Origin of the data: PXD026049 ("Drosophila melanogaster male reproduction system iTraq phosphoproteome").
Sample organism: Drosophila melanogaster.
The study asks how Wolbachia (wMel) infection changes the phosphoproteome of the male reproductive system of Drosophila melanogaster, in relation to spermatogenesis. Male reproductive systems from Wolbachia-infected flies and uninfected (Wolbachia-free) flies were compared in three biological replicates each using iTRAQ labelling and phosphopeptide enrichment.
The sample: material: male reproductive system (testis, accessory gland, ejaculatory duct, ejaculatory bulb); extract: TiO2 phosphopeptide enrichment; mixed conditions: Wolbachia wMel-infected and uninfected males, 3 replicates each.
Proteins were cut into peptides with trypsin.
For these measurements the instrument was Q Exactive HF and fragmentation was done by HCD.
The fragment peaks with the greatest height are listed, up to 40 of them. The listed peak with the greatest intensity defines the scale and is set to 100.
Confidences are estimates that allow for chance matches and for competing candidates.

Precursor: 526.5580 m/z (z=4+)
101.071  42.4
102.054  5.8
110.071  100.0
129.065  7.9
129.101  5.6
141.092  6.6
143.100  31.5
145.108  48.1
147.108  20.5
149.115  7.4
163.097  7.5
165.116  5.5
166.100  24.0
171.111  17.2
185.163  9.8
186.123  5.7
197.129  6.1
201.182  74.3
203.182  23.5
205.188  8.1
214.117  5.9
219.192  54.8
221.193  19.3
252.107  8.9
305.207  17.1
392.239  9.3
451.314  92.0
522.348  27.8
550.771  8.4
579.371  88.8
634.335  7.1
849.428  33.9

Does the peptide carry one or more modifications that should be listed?
Reportable modification: yes; an iTRAQ 8-plex tag on the N-terminus and an iTRAQ 8-plex tag on K14.

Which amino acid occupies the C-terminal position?
Lysine (K).

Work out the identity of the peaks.
  110.071 immonium H
  451.314 y1
  579.371 y3
  101.071 immonium Q
  849.428 b5
  522.348 y2
  171.111 int(IG)
  305.207 tag ion
  392.239 b1
  252.107 int(NH)
  550.771 b7^2+
  129.065 int(GA)
  634.335 b3
  214.117 int(NV)
  186.123 int(NV-CO)

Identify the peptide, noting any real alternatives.
#1 [iTRAQ8plex]-SQNTNHNVIVIGAK[iTRAQ8plex] (0.99)

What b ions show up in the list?
b1, b3, b5 and b7.